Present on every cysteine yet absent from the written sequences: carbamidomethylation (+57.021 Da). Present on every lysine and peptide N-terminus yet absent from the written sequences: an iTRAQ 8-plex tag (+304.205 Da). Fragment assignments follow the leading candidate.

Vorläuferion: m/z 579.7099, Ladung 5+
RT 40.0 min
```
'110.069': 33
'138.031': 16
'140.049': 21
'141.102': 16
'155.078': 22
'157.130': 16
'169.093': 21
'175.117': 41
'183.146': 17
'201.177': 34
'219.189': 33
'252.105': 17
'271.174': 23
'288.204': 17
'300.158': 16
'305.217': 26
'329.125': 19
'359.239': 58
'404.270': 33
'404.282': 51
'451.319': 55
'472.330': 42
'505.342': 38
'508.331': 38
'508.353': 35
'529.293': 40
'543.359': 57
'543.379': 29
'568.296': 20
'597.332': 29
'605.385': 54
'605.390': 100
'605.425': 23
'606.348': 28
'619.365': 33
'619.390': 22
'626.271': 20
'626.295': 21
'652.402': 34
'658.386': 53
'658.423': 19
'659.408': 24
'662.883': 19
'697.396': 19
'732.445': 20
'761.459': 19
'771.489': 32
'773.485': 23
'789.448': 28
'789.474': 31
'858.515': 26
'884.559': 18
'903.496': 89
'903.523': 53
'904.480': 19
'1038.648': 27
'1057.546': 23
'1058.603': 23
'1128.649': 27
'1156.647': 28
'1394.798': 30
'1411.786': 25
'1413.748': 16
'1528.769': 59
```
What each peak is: 175.12 y1, 288.20 y2, 359.24 y3, 472.33 y4, 543.36 y5, 658.39 y6, 884.56 y8, 1038.65 y10, 404.28 b1, 652.40 b3, 789.45 b4, 903.50 b5, 529.29 b7 2+, 1156.65 b8, 1413.75 b10, 1528.77 b11, 271.17 y2-NH3, 761.46 a4, 1128.65 a8, 300.16 internal LDA, 110.07 immonium H
Rank 1: VTFHNPGVQEDPACGPLLDAIAIR (99%)
Mods: only the fixed ones | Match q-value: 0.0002 | Neutral mass: 2893.513 Da

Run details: Material from Arachis hypogaea was analysed. Sample conditions: run type: fraction series; material: shell; extract: high-pH reversed-phase peptide fraction; itraq channels: mixed treatment conditions. Proteins were subjected to digestion with trypsin. MS instrument: TripleTOF 5600.